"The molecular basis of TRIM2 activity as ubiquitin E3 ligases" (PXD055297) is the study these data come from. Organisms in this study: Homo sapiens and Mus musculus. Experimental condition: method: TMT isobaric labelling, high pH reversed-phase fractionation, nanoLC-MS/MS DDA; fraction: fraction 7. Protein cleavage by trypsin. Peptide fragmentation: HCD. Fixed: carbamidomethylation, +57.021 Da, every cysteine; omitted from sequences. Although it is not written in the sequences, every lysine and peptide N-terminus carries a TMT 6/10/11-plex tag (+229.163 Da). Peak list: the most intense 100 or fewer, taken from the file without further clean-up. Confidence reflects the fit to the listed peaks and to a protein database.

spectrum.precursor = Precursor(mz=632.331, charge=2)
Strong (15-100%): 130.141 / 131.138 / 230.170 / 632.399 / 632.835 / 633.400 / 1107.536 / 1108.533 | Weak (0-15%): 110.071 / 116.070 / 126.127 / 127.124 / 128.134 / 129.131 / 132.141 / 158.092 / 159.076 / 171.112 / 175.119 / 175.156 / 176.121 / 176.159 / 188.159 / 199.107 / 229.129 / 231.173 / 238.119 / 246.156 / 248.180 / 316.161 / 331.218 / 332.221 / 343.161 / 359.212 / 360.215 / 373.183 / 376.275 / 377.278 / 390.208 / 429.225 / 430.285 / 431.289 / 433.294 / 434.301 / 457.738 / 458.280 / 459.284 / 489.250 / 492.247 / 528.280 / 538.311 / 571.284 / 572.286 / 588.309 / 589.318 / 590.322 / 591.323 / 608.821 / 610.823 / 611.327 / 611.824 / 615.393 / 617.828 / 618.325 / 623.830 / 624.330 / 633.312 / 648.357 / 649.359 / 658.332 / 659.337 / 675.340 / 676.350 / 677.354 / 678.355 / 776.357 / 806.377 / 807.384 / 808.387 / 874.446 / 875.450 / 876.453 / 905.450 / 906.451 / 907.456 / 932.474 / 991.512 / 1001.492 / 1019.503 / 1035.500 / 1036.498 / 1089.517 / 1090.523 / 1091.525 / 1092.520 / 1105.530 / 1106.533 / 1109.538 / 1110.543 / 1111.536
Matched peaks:
reporter: 131.138
reporter: 130.141
tag ion: 230.170
reporter: 128.134
reporter: 126.127
b1: 359.212
reporter: 127.124
reporter: 129.131
y1: 175.119
b4: 676.350
b3: 589.318
reporter M+1: 132.141
a1: 331.218
b2: 458.280
tag ion M+1: 231.173
b3 M+1: 590.322
b2 M+1: 459.284
b1 M+1: 360.215
y6: 588.309
a2: 430.285
y1-NH3: 158.092
y9: 905.450
y8: 806.377
y2-NH3: 229.129
y6-NH3: 571.284
y7: 675.340
y4-NH3: 373.183
a1 M+1: 332.221
y1 M+1: 176.121
a4: 648.357
y2: 246.156
y3-NH3: 316.161
a2 M+1: 431.289
b3 M+2: 591.323
y4: 390.208
int. SPTG: 343.161
a4 M+1: 649.359
int. PT: 199.107
b6: 874.446
int. TG: 159.076
int. PT-CO: 171.112
Best match: EVMSPTGSAR, probability 0.99
Modified residues: only the fixed ones
Calculated monoisotopic mass: 1262.6492 Da
Bond coverage: 7 of 9
Precursor neutral mass: 1262.647 Da
Residues whose order the peaks leave open: P5-T6, G7-S8